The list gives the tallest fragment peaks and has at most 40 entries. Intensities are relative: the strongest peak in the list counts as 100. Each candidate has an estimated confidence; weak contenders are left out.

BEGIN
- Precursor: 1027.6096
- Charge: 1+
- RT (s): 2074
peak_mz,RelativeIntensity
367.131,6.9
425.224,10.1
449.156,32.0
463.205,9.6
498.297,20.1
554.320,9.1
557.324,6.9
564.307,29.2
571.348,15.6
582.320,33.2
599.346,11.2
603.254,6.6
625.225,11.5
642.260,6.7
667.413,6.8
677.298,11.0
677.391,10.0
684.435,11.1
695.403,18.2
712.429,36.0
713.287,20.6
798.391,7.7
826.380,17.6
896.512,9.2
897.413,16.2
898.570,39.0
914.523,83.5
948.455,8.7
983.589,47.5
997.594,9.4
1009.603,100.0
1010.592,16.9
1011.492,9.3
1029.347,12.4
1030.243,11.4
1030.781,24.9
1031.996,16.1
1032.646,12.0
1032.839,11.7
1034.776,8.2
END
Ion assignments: b4 (498.297); a5 (571.348); b5-NH3 (582.320); b5 (599.346); a6 (684.435); b6-NH3 (695.403); b6 (712.429); b8 (896.512); y8 (898.570); p-H2O (1009.603); p-H2O M+1 (1010.592)
Candidate peptides:
  EVIRTLPSL - almost certain
Mods: none
Species: Homo sapiens
Residues whose order the peaks leave open: V2-R4, P7-S8
Apparently also in the isolation window: NHDFQALAL [z=1] - b3 (367.131); b5 (642.260); b6 (713.287); b7 (826.380); b8 (897.413)

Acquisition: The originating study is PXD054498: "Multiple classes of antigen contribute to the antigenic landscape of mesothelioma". The sample derives from Homo sapiens. Protease digestion: not performed. Data were collected on Bruker Daltonics timsTOF series.